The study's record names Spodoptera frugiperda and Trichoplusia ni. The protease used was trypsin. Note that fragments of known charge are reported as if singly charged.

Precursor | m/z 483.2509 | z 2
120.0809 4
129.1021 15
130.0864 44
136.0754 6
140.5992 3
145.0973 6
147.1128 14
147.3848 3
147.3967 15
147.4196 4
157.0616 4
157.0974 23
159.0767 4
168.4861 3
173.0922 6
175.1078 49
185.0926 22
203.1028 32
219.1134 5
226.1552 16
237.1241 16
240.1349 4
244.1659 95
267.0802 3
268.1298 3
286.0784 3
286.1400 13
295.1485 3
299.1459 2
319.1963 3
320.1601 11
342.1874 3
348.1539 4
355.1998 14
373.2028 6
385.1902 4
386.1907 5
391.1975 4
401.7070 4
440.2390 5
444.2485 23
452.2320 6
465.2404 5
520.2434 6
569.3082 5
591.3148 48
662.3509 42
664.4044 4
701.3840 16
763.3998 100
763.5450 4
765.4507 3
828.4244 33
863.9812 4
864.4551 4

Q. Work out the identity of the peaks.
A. 147.1128 y1 +K, 244.1659 y2 +P, 444.2485 y4 +AE, 591.3148 y5 +F, 662.3509 y6 +A, 763.3998 y7 +T, 864.4551 y8 +T, 203.1028 b2 +TT, 129.1021 y1-H2O, 130.0864 y1-NH3, 226.1552 y2-H2O, 355.1998 y3-H2O, 185.0926 b2-H2O, 286.1400 b3-H2O, 175.1078 a2, 145.0973 int. TA-CO, 173.0922 int. TA, 219.1134 int. AF, 320.1601 int. TAF, 348.1539 int. FAE, 391.1975 int. TAFA, 120.0809 imm. F

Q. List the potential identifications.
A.
- TTTAFAEPK | 0.99

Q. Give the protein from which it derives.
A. Endoribonuclease Dicer (LOC113498214, A0A7E5W011, Trichoplusia ni), residues 1139 to 1147; number of other genes with the same peptide: 1.

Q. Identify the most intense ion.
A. m/z 763.3998 is labelled y7, which refers to the last 7 residues (TAFAEPK), charge 1+.

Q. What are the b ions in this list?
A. b2.